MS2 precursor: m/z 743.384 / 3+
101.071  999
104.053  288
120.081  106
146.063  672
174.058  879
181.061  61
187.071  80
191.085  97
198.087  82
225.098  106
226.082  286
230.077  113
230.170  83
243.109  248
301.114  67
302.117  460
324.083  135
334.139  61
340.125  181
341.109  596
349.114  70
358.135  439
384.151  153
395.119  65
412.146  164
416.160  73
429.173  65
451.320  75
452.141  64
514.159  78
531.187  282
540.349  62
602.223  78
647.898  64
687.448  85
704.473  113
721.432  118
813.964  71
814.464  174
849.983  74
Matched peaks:
mz,ion
451.320,y1 +K[+304.2071]
704.473,y3 +PR
540.349,y6++ +LYV
813.964,y11++
174.058,b1 +[+42.0106]-M
302.117,b2 +Q
416.160,b3 +N
531.187,b4 +D
602.223,b5 +A
687.448,y3-NH3
514.159,b4-NH3
146.063,a1
187.071,internal DA
230.077,internal ND
243.109,internal QN
301.114,internal NDA
334.139,internal GEF
358.135,internal QND
429.173,internal QNDA
101.071,imm Q
104.053,imm M
120.081,imm F
Top hit: [+42.0106]-MQNDAGEFVDLYVPRK[+304.2071], 99%
Formula: C93[13C]7H155N23[15N]2O30S
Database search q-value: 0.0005
Protein: Small ribosomal subunit protein eS21 (RPS21, P63220)
Organism: Homo sapiens
Order taken from the database: G6-D10, L11-V13, P14-R15

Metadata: Material from Homo sapiens was analysed. Sample conditions: run type: fraction series; extract: whole proteome (no phospho-enrichment); tmt channels: vehicle (DMSO) or ALK inhibitor (AL1), monoculture or coculture with fibroblasts, 4 replicates each; fraction: 11. The enzyme used for digestion was trypsin. Data were collected with HCD fragmentation on Q Exactive.